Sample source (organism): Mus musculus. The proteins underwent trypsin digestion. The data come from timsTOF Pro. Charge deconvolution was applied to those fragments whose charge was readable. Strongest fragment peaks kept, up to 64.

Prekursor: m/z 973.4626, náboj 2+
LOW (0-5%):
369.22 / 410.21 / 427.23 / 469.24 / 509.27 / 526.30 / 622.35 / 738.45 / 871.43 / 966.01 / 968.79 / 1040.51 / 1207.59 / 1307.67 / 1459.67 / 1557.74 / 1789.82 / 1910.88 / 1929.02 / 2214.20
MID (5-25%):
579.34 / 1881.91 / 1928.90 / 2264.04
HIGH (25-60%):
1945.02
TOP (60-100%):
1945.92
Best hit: VGGSSVYQEAM(ox)NQPGHLR [low, 60%]; alternatively anything else [low, 40%]
Annotated peaks:
* 469.24 = b(6)-H2O
* 579.34 = y(5)
* 1459.67 = y(12)
* 1789.82 = y(16)
* 1945.92 = precursor